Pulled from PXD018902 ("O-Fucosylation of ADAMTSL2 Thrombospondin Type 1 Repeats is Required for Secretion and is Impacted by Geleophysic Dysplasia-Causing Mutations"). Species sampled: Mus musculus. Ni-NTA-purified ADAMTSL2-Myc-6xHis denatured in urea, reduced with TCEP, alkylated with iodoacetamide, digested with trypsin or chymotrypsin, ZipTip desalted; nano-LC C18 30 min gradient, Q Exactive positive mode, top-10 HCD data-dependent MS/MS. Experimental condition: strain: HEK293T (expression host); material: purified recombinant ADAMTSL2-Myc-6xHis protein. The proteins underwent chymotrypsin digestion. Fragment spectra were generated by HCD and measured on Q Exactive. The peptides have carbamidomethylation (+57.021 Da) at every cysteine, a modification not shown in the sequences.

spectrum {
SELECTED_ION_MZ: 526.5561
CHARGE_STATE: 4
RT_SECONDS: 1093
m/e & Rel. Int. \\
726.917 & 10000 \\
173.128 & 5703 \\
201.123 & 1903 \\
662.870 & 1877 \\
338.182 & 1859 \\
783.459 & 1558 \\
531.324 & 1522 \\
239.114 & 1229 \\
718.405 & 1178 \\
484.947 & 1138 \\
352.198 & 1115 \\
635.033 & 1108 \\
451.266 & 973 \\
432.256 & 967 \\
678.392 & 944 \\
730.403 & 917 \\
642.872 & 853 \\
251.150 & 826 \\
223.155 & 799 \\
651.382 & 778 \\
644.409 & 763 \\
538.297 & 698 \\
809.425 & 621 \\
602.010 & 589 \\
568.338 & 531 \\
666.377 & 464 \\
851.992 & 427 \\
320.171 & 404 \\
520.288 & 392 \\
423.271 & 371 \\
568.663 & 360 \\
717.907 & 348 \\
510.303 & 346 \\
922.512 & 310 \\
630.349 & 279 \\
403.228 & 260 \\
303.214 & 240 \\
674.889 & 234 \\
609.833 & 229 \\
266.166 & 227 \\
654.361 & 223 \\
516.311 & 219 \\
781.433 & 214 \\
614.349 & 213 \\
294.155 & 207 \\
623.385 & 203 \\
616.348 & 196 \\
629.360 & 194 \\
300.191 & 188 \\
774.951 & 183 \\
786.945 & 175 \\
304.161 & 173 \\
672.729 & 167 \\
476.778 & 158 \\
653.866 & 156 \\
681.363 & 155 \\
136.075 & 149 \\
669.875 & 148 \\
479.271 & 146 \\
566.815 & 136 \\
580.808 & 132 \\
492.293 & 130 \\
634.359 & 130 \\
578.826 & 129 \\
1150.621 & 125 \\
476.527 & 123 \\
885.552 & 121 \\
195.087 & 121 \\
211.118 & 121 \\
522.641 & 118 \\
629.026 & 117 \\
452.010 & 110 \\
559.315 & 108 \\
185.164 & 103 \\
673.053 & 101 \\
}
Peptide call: SLVTHIPAGARDIQIVERK, probability 99%
Mods: none
Theoretical neutral mass: 2102.1960 Da
Precursor error: -0.3 ppm
Matched intensity: 83%
Cleavages seen: 14 of 18
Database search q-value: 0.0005
Protein: ADAMTS-like protein 2 (Adamtsl2, Q7TSK7)
Taxon: Mus musculus
Measured neutral mass: 2102.195 Da
Specificity: one end was not made by the enzyme
Order taken from the database: G9-D12, R18-K19
Fragment matches:
y13^2	726.917
a2	173.128
b2	201.123
internal-VTH	338.182
y14^2	783.459
y4	531.324
internal-TH	239.114
y13-NH3^2	718.405
y13^3	484.947
internal-THI	352.198
y17^3	635.033
internal-LVTH	451.266
y3	432.256
y12^2	678.392
b14^2	730.403
y11^2	642.872
internal-HI	251.150
internal-HI-CO	223.155
b6	651.382
y5	644.409
b5	538.297
y16^3	602.010
b13^2	666.377
y15^2	851.992
internal-VTH-H2O	320.171
b5-H2O	520.288
y13-H2O^2	717.907
a5	510.303
y2	303.214
b12^2	609.833
y4^2	266.166
a6	623.385
b3	300.191
y14-NH3^2	774.951
b15^2	786.945
y18^3	672.729
y17^4 13C	476.778
y12-NH3^2	669.875
y11-NH3^2	634.359
y17^4	476.527
y7	885.552
internal-TH-CO	211.118
y14^3	522.641